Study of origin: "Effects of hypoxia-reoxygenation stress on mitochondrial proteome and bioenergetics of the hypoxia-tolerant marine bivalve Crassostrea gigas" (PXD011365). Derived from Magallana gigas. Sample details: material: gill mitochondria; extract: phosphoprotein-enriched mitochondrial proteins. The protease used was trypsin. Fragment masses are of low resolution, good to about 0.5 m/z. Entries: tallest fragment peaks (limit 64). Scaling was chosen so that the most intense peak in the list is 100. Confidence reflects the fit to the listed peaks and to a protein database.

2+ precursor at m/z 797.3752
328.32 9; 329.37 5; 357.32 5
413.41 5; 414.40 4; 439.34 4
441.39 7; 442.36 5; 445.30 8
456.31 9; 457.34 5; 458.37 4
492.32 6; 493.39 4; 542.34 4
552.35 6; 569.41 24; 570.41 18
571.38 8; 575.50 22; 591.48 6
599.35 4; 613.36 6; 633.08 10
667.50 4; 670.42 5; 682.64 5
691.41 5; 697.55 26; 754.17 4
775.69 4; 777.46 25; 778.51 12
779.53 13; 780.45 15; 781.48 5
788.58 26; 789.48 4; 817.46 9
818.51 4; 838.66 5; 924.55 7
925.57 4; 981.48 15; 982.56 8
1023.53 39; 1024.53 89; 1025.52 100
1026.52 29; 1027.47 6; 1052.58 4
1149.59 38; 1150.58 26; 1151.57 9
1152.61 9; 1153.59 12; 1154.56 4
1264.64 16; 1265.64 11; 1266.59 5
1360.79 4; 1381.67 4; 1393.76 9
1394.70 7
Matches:
* SIEDPAGFWDEISK (99%)
Molecular formula: C72H104N16O25 | Precursor mass error: -0.0 ppm | Intensity explained: 38% | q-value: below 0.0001 | Precursor neutral mass: 1592.736 Da | Order not fixed by the main ion series: S1-I2, D10-I12, S13-K14
Marked peaks:
445.30 → b4
542.34 → b5
575.50 → y10++
591.48 → y5
613.36 → b6
633.08 → y11++
670.42 → b7
697.55 → y12++
777.46 → y6
778.51 → y6 M+1
788.58 → precursor-H2O++
817.46 → b8
818.51 → b8 M+1
924.55 → y7
925.57 → y7 M+1
981.48 → y8
982.56 → y8 M+1
1052.58 → y9
1149.59 → y10
1150.58 → y10 M+1
1264.64 → y11
1265.64 → y11 M+1
1360.79 → b12
1393.76 → y12
1394.70 → y12 M+1